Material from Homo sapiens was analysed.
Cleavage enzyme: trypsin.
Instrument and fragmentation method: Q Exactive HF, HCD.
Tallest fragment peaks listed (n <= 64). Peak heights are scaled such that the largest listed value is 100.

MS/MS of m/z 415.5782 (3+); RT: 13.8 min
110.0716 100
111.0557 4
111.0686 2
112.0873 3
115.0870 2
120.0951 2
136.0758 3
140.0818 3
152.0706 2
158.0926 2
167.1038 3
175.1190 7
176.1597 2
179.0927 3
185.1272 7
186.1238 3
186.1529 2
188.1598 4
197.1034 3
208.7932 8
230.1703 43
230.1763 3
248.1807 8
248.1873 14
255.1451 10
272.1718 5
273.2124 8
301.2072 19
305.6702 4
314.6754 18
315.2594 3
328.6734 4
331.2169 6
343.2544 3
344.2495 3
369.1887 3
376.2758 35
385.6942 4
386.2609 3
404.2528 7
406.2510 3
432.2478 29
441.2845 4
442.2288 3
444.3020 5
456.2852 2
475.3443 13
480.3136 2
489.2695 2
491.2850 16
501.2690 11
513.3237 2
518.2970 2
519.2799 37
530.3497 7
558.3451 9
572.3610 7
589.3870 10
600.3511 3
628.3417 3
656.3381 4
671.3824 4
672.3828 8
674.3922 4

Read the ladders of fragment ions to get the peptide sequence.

The precursor has m/z 415.5782 and charge 3+, which gives a neutral mass of 1243.713 Da.

y series, read from the C-terminus, starting from water plus a proton (19.018):
y1 376.2758: +357.2580 = K(+229.16)
y2 475.3443: +99.0685 = V
y3 589.3870: +114.0427 = N
Going from the last y ion to the whole peptide (MH+): 655.33 = an unassigned stretch

b ions: N-terminus first, starting mass one proton (1.007):
b1 301.2072: +300.1999 = A with the terminal +229.16
b2 432.2478: +131.0406 = M
b3 519.2799: +87.0321 = S
b4 656.3381: +137.0582 = H
Spacing between the final b ion and MH+ minus water: 570.37 = an unassigned stretch

The matching peptide is [TMT6plex]-AMSHNVK[TMT6plex]; 1243.711 Da is its calculated mass.

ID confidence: 99%
Identified fragments:
- 376.2758: y1
- 475.3443: y2
- 589.3870: y3
- 301.2072: b1
- 432.2478: b2
- 519.2799: b3
- 656.3381: b4
- 328.6734: b4++
- 385.6942: b5++
- 572.3610: y3-NH3
- 501.2690: b3-H2O
- 273.2124: a1
- 404.2528: a2
- 491.2850: a3
- 628.3417: a4
- 110.0716: immonium H
- 230.1703: cleaved tag